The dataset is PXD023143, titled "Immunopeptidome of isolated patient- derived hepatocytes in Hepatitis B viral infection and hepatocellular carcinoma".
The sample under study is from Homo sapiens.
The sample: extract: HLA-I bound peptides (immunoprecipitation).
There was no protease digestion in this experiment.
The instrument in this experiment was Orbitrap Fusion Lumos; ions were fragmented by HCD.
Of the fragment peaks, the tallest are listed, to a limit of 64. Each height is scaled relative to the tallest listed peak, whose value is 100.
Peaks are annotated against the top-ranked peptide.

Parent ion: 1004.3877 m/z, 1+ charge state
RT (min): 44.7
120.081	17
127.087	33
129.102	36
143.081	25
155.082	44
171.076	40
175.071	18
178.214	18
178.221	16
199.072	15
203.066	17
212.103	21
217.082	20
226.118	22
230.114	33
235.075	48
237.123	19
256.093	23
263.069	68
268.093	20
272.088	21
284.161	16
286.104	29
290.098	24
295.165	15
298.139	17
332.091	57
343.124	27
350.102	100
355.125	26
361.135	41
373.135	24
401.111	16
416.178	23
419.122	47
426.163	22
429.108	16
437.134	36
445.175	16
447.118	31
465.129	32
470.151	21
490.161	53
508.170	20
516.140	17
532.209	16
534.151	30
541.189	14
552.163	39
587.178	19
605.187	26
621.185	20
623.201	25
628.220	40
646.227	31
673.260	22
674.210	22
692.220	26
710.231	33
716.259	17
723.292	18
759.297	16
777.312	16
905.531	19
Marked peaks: 295.165: y2 +LY; 361.135: b4; 508.170: b5 +M[Oxidation]; 623.201: b6 +D; 710.231: b7 +S; 343.124: b4-H2O; 490.161: b5-H2O; 605.187: b6-H2O; 646.227: b7-CH4SO; 692.220: b7-H2O
What it could be:
#1 ASDSM[Oxidation]DSLY | 0.99
Modifications: oxidation on M5 | Molecular formula: C40H61N9O19S | Theoretical neutral mass: 1003.3804 Da | Cleavages seen: 4 of 8 | Protein: SAM domain-containing protein SAMSN-1 (SAMSN1, Q9NSI8) | Precursor neutral mass: 1003.380 Da | Order taken from the database: A1-S4, L8-Y9